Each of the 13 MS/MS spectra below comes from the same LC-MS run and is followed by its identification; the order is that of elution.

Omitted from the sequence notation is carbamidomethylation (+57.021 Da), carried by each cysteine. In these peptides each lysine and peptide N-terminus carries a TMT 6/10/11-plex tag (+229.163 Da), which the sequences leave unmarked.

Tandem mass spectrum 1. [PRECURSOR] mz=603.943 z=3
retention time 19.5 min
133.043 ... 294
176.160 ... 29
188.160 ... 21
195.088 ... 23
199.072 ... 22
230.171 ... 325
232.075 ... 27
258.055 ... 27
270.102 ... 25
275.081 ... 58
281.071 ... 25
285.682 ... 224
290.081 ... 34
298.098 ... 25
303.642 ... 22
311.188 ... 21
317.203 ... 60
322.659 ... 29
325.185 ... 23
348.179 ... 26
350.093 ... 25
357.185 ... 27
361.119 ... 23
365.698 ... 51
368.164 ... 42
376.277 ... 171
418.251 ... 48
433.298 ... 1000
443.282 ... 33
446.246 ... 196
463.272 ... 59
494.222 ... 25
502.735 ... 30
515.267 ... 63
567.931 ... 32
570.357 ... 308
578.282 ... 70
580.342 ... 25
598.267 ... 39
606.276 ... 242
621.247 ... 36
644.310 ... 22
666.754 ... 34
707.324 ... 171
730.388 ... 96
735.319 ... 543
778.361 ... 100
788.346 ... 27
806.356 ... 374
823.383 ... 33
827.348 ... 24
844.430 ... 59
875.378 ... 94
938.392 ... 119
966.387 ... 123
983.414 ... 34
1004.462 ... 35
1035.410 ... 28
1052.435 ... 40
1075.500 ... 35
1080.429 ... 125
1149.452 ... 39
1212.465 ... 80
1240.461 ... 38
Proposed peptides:
1. SECEACNCHGK (very high)
Mods: only the fixed ones
Molecular formula: C65[13C]8H118N20[15N]2O25S3
Intensity explained: 86%
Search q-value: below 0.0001
Protein match: Laminin subunit alpha-2 (Lama2, Q60675)
Location: 335-345
Residues whose order the peaks leave open: none
Interpreted peaks: y1 = 376.277; y2 = 433.298; y3 = 570.357; y3^2 = 285.682; y4 = 730.388; y4^2 = 365.698; y5 = 844.430; y6 = 1004.462; y6^2 = 502.735; y7 = 1075.500; b1 = 317.203; b2 = 446.246; b3 = 606.276; b4 = 735.319; b5 = 806.356; b6 = 966.387; b7 = 1080.429; b8 = 1240.461; y4-NH3^2 = 357.185; y6-NH3^2 = 494.222; b5-H2O = 788.346; a2 = 418.251; a3 = 578.282; a4 = 707.324; a5 = 778.361; a6 = 938.392; a7 = 1052.435; a8 = 1212.465; precursor-NH3^3 = 598.267; HG internal = 195.088; AC internal = 232.075; CH-CO internal = 270.102; CN internal = 275.081; EC internal = 290.081; CH internal = 298.098; CEA internal = 361.119; imm. C(cam) = 133.043; cleaved tag = 230.171

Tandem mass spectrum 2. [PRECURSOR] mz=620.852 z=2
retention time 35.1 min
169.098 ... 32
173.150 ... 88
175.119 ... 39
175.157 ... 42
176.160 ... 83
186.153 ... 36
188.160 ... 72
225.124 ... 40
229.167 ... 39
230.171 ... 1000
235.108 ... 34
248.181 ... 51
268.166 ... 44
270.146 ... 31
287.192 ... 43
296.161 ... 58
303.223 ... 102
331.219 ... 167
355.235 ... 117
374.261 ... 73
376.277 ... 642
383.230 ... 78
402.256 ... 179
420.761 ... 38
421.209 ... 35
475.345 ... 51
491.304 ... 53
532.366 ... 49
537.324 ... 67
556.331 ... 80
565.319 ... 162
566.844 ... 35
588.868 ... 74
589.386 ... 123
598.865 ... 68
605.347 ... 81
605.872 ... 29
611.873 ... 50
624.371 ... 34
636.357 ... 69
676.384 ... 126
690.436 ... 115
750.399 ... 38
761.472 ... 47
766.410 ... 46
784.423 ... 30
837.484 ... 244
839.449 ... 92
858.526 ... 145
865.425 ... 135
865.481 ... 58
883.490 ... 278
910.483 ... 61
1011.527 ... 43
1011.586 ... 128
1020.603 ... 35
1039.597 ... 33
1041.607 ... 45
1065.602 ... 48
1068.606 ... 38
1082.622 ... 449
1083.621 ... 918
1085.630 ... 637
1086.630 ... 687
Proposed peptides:
1. TAYANDK (very high)
Mods: only the fixed ones
Molecular formula: C49[13C]8H91N11[15N]2O17
Intensity explained: 35%
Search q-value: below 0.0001
Protein match: Advillin (Avil, O88398)
Location: 599-605
Residues whose order the peaks leave open: none
Interpreted peaks: y1 = 376.277; y2 = 491.304; y3 = 605.347; y4 = 676.384; y5 = 839.449; y6 = 910.483; b1 = 331.219; b2 = 402.256; b3 = 565.319; b4 = 636.357; b5 = 750.399; b6 = 865.425; a1 = 303.223; a2 = 374.261; a3 = 537.324; cleaved tag = 230.171

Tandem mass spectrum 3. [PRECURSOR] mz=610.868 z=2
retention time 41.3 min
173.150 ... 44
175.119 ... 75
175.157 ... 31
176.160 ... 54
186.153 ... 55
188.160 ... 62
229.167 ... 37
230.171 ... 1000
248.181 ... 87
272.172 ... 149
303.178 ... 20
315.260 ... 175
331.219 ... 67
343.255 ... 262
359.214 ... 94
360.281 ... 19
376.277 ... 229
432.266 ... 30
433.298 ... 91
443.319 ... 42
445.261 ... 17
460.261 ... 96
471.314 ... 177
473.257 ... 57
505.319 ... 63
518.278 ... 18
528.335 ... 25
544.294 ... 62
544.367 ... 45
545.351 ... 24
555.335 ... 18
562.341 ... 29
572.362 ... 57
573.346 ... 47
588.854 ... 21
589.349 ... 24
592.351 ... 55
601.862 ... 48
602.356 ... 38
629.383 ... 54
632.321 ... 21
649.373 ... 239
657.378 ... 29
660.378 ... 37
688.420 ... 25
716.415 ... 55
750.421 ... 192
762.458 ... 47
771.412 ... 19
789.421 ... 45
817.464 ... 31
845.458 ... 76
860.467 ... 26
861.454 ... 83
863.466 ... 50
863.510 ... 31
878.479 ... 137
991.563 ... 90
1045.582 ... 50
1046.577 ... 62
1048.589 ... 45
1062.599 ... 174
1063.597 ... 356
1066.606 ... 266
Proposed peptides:
1. LQTGSEK (very high)
Mods: only the fixed ones
Molecular formula: C47[13C]8H95N11[15N]2O17
Intensity explained: 54%
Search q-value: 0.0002
Protein match: Synemin (Synm, Q70IV5)
Location: 6-12
Residues whose order the peaks leave open: none
Interpreted peaks: y1 = 376.277; y2 = 505.319; y3 = 592.351; y4 = 649.373; y5 = 750.421; y6 = 878.479; b1 = 343.255; b2 = 471.314; b3 = 572.362; b4 = 629.383; b5 = 716.415; b6 = 845.458; y6-H2O = 860.467; y6-NH3 = 861.454; b3-NH3 = 555.335; a1 = 315.260; a2 = 443.319; a3 = 544.367; a5 = 688.420; a6 = 817.464; precursor-H2O^2 = 601.862; precursor-NH3^2 = 602.356; cleaved tag = 230.171
Apparently also in the isolation window: ETISEGK (2+, m/z 611.36): y2 = 433.298; b2 = 460.261; y3 = 562.341; b3 = 573.346; b4 = 660.378; y5 = 762.458; b5 = 789.421; y6 = 863.510

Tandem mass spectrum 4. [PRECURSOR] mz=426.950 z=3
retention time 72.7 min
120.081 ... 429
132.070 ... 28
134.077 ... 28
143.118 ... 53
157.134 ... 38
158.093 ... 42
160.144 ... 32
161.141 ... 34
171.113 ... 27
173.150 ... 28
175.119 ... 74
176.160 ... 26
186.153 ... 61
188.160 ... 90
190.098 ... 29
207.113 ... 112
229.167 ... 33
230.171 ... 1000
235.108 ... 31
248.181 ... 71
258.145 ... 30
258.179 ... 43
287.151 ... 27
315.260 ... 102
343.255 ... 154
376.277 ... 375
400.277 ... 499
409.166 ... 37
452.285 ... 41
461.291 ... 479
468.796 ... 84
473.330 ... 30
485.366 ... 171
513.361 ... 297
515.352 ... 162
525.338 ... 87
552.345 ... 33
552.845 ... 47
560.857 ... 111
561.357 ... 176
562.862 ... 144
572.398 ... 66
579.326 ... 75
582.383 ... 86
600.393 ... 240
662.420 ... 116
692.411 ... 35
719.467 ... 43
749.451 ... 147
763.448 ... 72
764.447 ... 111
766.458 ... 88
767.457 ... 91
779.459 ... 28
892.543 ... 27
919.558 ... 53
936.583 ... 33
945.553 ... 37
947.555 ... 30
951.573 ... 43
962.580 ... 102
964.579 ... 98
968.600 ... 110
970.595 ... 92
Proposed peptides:
1. LGLSFRK (high)
Mods: only the fixed ones
Molecular formula: C54[13C]8H105N13[15N]2O13
Intensity explained: 60%
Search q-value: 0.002
Residues whose order the peaks leave open: F5-R6
Interpreted peaks: y1 = 376.277; y6 = 936.583; y6^2 = 468.796; b1 = 343.255; b2 = 400.277; b3 = 513.361; b4 = 600.393; b6^2 = 452.285; y2-NH3 = 515.352; y2-NH3^2 = 258.179; y3-NH3 = 662.420; y4-NH3 = 749.451; y6-NH3 = 919.558; b4-H2O = 582.383; a1 = 315.260; a3 = 485.366; a4 = 572.398; GL-CO internal = 143.118; GL internal = 171.113; SF-CO internal = 207.113; SF internal = 235.108; GLS internal = 258.145; imm. F = 120.081; cleaved tag = 230.171

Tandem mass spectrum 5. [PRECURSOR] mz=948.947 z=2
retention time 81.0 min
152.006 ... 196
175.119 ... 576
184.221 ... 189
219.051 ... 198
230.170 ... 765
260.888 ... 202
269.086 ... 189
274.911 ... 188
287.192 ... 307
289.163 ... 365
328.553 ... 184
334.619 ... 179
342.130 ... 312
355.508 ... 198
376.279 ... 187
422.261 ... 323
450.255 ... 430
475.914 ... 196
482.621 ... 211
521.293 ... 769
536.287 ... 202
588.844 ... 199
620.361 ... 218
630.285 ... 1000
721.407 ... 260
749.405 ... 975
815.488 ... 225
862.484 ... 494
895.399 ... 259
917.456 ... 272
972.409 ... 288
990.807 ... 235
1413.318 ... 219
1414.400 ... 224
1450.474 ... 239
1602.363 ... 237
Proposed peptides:
1. GYAVELPEDM[Oxidation]EENR (very high)
Mods: oxidation on M10
Molecular formula: C77[13C]4H126N19[15N]O30S
Intensity explained: 58%
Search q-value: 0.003
Protein match: Tudor and KH domain-containing protein (Tdrkh, Q80VL1)
Location: 490-503
Residues whose order the peaks leave open: P7-E12
Interpreted peaks: y1 = 175.119; y2 = 289.163; b1 = 287.192; b2 = 450.255; b3 = 521.293; b4 = 620.361; b5 = 749.405; b6 = 862.484; y5-CH4SO = 630.285; a2 = 422.261; a5 = 721.407; PED internal = 342.130; cleaved tag = 230.170

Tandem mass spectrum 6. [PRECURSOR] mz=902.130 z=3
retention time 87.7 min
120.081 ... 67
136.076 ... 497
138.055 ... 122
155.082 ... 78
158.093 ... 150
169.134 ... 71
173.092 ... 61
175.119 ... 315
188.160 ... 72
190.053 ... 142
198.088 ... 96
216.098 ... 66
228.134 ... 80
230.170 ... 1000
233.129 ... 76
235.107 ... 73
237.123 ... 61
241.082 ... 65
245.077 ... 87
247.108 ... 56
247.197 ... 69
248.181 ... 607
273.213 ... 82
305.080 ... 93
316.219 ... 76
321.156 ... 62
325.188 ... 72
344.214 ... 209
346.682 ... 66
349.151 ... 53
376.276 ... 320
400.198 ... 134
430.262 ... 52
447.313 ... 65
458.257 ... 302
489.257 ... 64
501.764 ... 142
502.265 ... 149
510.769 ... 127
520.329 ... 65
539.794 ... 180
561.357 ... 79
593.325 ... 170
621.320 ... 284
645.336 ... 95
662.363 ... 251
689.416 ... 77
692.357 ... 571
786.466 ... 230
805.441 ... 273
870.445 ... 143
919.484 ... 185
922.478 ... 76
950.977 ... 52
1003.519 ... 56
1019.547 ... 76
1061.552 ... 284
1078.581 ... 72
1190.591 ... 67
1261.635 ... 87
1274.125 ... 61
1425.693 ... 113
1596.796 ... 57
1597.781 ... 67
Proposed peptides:
1. NNYALNTAATYAEPYRPVQYR (high)
Mods: only the fixed ones
Molecular formula: C119[13C]4H183N32[15N]O36
Intensity explained: 60%
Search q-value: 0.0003
Protein match: Plakophilin-4 (Pkp4, Q68FH0)
Location: 467-487
Residues whose order the peaks leave open: T7-E13, P14-R16, P17-Y20
Interpreted peaks: y1 = 175.119; y5 = 662.363; y8 = 1078.581; y8^2 = 539.794; b1 = 344.214; b2 = 458.257; b3 = 621.320; b4 = 692.357; b5 = 805.441; b6 = 919.484; y1-NH3 = 158.093; y2-NH3 = 321.156; y5-NH3 = 645.336; y8-NH3 = 1061.552; y9-NH3 = 1190.591; y10-NH3 = 1261.635; y13-NH3 = 1596.796; a1 = 316.219; a2 = 430.262; a3 = 593.325; TA-H2O internal = 155.082; TA internal = 173.092; NT-H2O internal = 198.088; NT internal = 216.098; LN internal = 228.134; YA internal = 235.107; PVQ internal = 325.188; NYA internal = 349.151; imm. Y = 136.076; cleaved tag = 230.170

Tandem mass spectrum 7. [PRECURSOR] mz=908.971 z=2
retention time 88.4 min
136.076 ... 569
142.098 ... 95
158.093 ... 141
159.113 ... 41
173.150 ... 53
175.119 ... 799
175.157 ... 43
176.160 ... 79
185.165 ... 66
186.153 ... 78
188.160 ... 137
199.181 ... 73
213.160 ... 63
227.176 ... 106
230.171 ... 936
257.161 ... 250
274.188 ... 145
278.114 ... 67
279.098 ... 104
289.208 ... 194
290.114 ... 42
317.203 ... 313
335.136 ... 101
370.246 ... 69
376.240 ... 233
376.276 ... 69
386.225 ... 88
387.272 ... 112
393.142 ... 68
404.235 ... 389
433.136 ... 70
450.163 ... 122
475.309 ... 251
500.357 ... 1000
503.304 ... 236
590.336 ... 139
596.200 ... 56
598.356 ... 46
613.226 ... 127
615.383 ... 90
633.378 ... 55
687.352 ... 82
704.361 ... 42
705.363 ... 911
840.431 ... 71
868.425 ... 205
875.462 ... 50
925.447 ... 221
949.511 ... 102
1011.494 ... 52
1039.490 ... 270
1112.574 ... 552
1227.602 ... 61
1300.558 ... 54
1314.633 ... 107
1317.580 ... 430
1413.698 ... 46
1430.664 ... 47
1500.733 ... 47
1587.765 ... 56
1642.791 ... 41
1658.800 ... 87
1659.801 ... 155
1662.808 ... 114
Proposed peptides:
1. SSVSDYGNYDIIVR (very high)
Mods: only the fixed ones
Molecular formula: C77[13C]4H126N19[15N]O27
Intensity explained: 87%
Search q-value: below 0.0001
Protein match: Sphingosine 1-phosphate receptor 1 (S1pr1, O08530)
Location: 14-27
Residues whose order the peaks leave open: none
Interpreted peaks: y1 = 175.119; y2 = 274.188; y3 = 387.272; y4 = 500.357; y5 = 615.383; y8 = 949.511; y9 = 1112.574; y10 = 1227.602; y11 = 1314.633; y12 = 1413.698; y13 = 1500.733; b1 = 317.203; b2 = 404.235; b3 = 503.304; b4 = 590.336; b5 = 705.363; b6 = 868.425; b7 = 925.447; b8 = 1039.490; b10 = 1317.580; b11 = 1430.664; y1-NH3 = 158.093; y2-NH3 = 257.161; y3-NH3 = 370.246; y5-NH3 = 598.356; y7-NH3 = 875.462; b2-H2O = 386.225; b5-H2O = 687.352; b10-NH3 = 1300.558; a1 = 289.208; a2 = 376.240; a3 = 475.309; a6 = 840.431; a8 = 1011.494; IV-CO internal = 185.165; II-CO internal = 199.181; IV internal = 213.160; II internal = 227.176; NY internal = 278.114; DY internal = 279.098; YGN internal = 335.136; NYD internal = 393.142; DYGN internal = 450.163; imm. Y = 136.076; cleaved tag = 230.171

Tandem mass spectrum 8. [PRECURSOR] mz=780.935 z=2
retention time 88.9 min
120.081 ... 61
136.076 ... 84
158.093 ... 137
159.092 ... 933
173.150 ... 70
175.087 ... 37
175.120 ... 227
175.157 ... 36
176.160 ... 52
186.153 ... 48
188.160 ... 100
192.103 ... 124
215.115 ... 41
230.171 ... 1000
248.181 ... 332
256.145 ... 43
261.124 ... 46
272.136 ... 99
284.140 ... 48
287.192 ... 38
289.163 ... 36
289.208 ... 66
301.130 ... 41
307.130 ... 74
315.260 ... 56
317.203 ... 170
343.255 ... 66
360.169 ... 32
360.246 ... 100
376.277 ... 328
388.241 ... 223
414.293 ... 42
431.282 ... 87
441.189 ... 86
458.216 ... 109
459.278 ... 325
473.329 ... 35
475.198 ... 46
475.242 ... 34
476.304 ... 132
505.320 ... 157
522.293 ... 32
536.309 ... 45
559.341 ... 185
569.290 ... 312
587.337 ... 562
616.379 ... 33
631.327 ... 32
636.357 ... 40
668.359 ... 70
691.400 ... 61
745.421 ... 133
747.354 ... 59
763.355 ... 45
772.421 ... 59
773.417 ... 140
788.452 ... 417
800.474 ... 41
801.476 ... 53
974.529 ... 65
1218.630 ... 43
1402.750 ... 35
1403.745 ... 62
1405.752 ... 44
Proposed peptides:
1. SAAQWPWEK (very high)
Mods: only the fixed ones
Molecular formula: C68[13C]8H111N15[15N]2O18
Intensity explained: 61%
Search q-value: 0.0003
Protein match: Protein O-glucosyltransferase 1 (Poglut1, Q8BYB9)
Location: 194-202
Residues whose order the peaks leave open: none
Interpreted peaks: y1 = 376.277; y2 = 505.320; y3 = 691.400; y4 = 788.452; y5 = 974.529; b1 = 317.203; b2 = 388.241; b3 = 459.278; b4 = 587.337; b5 = 773.417; a1 = 289.208; a2 = 360.246; a3 = 431.282; a4 = 559.341; a5 = 745.421; precursor-NH3^2 = 772.421; WP-CO internal = 256.145; WP internal = 284.140; imm. W = 159.092; cleaved tag = 230.171

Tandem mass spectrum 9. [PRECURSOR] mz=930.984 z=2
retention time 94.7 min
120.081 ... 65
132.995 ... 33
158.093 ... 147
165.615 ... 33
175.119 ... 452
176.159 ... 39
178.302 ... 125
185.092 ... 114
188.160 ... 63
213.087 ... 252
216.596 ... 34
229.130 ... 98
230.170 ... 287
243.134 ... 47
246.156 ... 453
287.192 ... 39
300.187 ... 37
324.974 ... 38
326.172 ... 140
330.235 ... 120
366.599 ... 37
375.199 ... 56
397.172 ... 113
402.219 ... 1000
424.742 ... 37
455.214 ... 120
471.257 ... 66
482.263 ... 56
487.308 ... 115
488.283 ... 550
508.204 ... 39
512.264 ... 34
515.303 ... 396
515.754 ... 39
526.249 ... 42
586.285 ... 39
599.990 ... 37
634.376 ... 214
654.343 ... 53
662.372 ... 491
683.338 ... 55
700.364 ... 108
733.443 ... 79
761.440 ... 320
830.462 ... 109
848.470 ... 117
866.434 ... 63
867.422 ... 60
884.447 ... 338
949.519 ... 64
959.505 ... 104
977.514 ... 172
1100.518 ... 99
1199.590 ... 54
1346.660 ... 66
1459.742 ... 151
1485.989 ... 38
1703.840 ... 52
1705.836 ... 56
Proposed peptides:
1. GDIFVSEPSPDLEAR (very high)
Mods: only the fixed ones
Molecular formula: C79[13C]4H130N19[15N]O28
Intensity explained: 88%
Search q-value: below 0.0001
Protein match: Tectonin beta-propeller repeat-containing protein 1 (Tecpr1, Q80VP0)
Location: 743-757
Residues whose order the peaks leave open: P8-S9, P10-D11
Interpreted peaks: y1 = 175.119; y2 = 246.156; y3 = 375.199; y4 = 488.283; y6 = 700.364; y8 = 884.447; y10 = 1100.518; y11 = 1199.590; y12 = 1346.660; y13 = 1459.742; b1 = 287.192; b2 = 402.219; b3 = 515.303; b4 = 662.372; b5 = 761.440; b6 = 848.470; b7 = 977.514; y1-NH3 = 158.093; y2-NH3 = 229.130; y4-NH3 = 471.257; y5-NH3 = 586.285; y6-NH3 = 683.338; y8-H2O = 866.434; y8-NH3 = 867.422; b6-H2O = 830.462; b7-H2O = 959.505; a3 = 487.308; a4 = 634.376; a5 = 733.443; a7 = 949.519; PS internal = 185.092; PD internal = 213.087; LE internal = 243.134; PDL internal = 326.172; PSPD internal = 397.172; PDLE internal = 455.214; PDLEA internal = 526.249; imm. F = 120.081; cleaved tag = 230.170

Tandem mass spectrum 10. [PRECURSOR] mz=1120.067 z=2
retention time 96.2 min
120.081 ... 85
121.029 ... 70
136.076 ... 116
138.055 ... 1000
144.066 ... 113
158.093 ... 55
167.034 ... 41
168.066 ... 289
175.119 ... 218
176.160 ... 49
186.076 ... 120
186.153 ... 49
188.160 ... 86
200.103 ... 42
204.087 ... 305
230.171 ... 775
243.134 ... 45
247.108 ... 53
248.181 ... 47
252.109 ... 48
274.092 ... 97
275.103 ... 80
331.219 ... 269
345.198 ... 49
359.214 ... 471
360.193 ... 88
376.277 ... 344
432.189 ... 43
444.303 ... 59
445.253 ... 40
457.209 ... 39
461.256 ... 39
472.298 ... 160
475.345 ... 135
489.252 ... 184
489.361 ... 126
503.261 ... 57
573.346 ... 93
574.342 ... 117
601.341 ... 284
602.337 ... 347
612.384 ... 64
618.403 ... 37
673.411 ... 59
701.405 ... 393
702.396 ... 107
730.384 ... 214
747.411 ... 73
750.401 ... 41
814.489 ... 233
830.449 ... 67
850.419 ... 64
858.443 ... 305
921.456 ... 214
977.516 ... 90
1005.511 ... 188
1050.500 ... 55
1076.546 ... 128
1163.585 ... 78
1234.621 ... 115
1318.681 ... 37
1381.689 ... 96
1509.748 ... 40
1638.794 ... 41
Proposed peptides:
1. ELEEQFALEAGGYQAGAAR (very high)
Mods: only the fixed ones
Molecular formula: C95[13C]4H152N25[15N]O33
Intensity explained: 46%
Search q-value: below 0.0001
Protein match: Peripherin (Prph, P15331)
Location: 346-364
Residues whose order the peaks leave open: G11-Q14, A15-A18
Interpreted peaks: y1 = 175.119; y5 = 445.253; y9 = 850.419; y10 = 921.456; y11 = 1050.500; y12 = 1163.585; y13 = 1234.621; y14 = 1381.689; y15 = 1509.748; y16 = 1638.794; b1 = 359.214; b2 = 472.298; b3 = 601.341; b4 = 730.384; b5 = 858.443; b6 = 1005.511; b7 = 1076.546; b9 = 1318.681; y1-NH3 = 158.093; a1 = 331.219; a2 = 444.303; a3 = 573.346; a5 = 830.449; a6 = 977.516; AGA internal = 200.103; imm. F = 120.081; imm. Y = 136.076; cleaved tag = 230.171

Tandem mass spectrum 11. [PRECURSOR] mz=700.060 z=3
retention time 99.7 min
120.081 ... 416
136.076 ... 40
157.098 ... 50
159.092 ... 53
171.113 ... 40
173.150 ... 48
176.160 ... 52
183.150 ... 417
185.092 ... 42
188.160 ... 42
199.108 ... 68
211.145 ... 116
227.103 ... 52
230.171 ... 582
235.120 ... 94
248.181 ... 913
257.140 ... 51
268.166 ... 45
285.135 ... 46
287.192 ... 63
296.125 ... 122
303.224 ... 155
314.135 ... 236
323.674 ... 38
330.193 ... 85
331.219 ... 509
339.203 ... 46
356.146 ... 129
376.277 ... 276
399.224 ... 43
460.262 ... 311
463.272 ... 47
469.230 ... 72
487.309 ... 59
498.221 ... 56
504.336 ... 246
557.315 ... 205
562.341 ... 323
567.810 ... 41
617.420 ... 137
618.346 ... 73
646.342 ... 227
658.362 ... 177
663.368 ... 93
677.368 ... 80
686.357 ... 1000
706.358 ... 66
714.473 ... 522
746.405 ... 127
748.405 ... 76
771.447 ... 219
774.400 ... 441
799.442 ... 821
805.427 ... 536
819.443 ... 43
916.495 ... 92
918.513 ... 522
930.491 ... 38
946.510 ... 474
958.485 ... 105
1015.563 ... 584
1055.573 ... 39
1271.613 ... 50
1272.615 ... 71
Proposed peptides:
1. TEWQPSPTDIPLQK (very high)
Mods: only the fixed ones
Molecular formula: C90[13C]8H154N20[15N]2O28
Intensity explained: 35%
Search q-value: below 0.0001
Protein match: Ankyrin-2 (Ank2, Q8C8R3)
Location: 3310-3323
Residues whose order the peaks leave open: P5-S6, P7-D9
Interpreted peaks: y1 = 376.277; y2 = 504.336; y3 = 617.420; y4 = 714.473; b1 = 331.219; b2 = 460.262; b3 = 646.342; b4 = 774.400; b6 = 958.485; b9 = 1271.613; y2-NH3 = 487.309; a1 = 303.224; a3 = 618.346; a4 = 746.405; a6 = 930.491; PTD-H2O internal = 296.125; PTD internal = 314.135; PLQ internal = 339.203; PSPTD internal = 498.221; imm. W = 159.092; cleaved tag = 230.171; b9 iso1 = 1272.615

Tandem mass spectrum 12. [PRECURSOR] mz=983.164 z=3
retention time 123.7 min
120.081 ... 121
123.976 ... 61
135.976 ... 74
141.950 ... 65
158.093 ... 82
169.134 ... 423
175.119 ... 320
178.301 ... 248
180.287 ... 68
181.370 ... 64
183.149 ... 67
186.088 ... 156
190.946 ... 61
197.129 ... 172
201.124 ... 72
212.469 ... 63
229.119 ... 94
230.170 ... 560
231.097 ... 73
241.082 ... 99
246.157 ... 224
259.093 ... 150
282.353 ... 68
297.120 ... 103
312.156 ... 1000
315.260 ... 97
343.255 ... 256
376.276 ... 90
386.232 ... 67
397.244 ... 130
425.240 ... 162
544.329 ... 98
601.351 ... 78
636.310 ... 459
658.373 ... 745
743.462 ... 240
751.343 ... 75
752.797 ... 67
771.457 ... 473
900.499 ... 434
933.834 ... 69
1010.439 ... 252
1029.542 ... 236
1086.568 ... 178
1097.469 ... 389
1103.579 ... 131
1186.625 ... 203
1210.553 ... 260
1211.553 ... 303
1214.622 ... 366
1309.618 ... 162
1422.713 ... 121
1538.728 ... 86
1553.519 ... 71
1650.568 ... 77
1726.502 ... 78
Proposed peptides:
1. ISNGGLEEGQPVDLVLSCVDNFEAR (very high)
Mods: only the fixed ones
Molecular formula: C123[13C]4H204N33[15N]O44S
Intensity explained: 83%
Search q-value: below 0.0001
Protein match: Ubiquitin-like modifier-activating enzyme 5 (Uba5, Q8VE47)
Location: 162-186
Residues whose order the peaks leave open: S2-N3, P11-D13, C18-V19, N21-E23
Interpreted peaks: y1 = 175.119; y2 = 246.157; y5 = 636.310; y6 = 751.343; y8 = 1010.439; y9 = 1097.469; y10 = 1210.553; y11 = 1309.618; y12 = 1422.713; b1 = 343.255; b3 = 544.329; b4 = 601.351; b5 = 658.373; b6 = 771.457; b7 = 900.499; b8 = 1029.542; b9 = 1086.568; b10 = 1214.622; y1-NH3 = 158.093; a1 = 315.260; a6 = 743.462; a10 = 1186.625; PV-CO internal = 169.134; GQ internal = 186.088; PV internal = 197.129; LS internal = 201.124; DL internal = 229.119; EE-CO internal = 231.097; EE-H2O internal = 241.082; EE internal = 259.093; PVD internal = 312.156; PVDL internal = 425.240; imm. F = 120.081; cleaved tag = 230.170; y10 iso1 = 1211.553

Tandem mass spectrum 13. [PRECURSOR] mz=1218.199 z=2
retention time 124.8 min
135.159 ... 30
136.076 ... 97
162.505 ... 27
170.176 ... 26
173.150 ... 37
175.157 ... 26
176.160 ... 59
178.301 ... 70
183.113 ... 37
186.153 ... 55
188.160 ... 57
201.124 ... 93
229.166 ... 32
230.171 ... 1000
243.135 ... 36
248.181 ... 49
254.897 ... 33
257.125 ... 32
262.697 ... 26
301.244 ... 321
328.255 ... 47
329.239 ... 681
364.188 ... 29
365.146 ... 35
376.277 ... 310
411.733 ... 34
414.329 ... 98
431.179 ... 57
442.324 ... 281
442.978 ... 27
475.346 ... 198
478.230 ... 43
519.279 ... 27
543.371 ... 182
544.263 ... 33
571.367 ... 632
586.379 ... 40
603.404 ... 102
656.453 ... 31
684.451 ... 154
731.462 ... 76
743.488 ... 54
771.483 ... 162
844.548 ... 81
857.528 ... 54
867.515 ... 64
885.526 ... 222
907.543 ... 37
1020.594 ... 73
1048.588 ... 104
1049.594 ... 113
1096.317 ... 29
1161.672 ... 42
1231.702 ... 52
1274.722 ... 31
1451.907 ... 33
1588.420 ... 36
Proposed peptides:
1. VIELSNYISLDDLQQVK (very high)
Mods: only the fixed ones
Molecular formula: C104[13C]8H185N23[15N]2O34
Intensity explained: 86%
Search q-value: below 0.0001
Protein match: Glycerophosphocholine cholinephosphodiesterase ENPP6 (Enpp6, Q8BGN3)
Location: 252-268
Residues whose order the peaks leave open: S9-D12
Interpreted peaks: y1 = 376.277; y2 = 475.346; y3 = 603.404; y4 = 731.462; y5 = 844.548; y9 = 1274.722; b1 = 329.239; b2 = 442.324; b3 = 571.367; b4 = 684.451; b5 = 771.483; b6 = 885.526; b7 = 1048.588; b8 = 1161.672; y3-NH3 = 586.379; b6-H2O = 867.515; a1 = 301.244; a2 = 414.329; a3 = 543.371; a4 = 656.453; a5 = 743.488; a6 = 857.528; a7 = 1020.594; LS-H2O internal = 183.113; LS internal = 201.124; IE internal = 243.135; QQ internal = 257.125; YIS internal = 364.188; SNY internal = 365.146; SLDD internal = 431.179; LSNY internal = 478.230; imm. Y = 136.076; cleaved tag = 230.171; b7 iso1 = 1049.594

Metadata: The sample material stems from Mus musculus. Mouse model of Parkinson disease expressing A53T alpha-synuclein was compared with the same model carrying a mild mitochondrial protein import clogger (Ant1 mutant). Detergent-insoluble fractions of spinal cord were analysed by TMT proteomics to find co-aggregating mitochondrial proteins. Sample details: material: spinal cord, Triton X-100 insoluble fraction; extract: 0.5% Triton X-100 insoluble fraction. Protease used: trypsin. The peptides were measured on Orbitrap Fusion Lumos.